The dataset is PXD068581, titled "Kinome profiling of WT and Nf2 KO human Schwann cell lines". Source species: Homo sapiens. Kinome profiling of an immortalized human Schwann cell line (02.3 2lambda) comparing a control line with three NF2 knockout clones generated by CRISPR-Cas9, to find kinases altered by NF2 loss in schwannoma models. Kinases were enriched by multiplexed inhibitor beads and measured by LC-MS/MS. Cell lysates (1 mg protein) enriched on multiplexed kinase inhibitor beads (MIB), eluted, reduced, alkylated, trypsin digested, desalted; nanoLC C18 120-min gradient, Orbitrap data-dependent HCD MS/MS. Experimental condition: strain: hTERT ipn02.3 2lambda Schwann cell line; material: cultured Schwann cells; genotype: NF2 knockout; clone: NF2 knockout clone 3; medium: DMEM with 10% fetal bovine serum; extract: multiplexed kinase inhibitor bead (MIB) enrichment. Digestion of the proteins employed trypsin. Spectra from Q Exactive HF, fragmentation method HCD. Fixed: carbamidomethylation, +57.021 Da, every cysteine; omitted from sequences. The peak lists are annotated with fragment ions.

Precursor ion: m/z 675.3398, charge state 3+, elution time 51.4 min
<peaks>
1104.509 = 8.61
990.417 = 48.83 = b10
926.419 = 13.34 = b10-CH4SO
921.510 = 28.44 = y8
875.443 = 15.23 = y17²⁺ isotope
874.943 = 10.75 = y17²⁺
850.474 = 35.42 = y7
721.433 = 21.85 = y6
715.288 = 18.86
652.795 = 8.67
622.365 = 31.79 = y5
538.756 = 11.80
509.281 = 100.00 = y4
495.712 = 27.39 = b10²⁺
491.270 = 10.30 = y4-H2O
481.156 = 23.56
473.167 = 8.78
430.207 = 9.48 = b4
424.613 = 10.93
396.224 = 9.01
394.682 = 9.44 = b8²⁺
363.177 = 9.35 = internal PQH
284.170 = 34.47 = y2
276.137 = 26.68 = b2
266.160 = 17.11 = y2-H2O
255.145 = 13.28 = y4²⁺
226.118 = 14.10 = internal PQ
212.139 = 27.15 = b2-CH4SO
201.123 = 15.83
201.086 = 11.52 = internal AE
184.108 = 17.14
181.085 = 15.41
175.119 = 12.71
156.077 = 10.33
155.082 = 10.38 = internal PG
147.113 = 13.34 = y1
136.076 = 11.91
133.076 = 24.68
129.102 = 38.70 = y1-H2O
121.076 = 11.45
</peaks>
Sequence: M[Oxidation]KPGATGESDLAEVLPQHK (high)
Elemental formula: C86H142N24O30S | Monoisotopic mass: 2023.0044 Da | Precursor error: -3.4 ppm | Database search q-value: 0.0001 | From protein: Acyl-CoA dehydrogenase family member 11 (ACAD11, Q709F0) | Residues: 1-19 | Residues whose order the peaks leave open: M1-K2, P3-G4, A5-E8, S9-D10, P16-Q17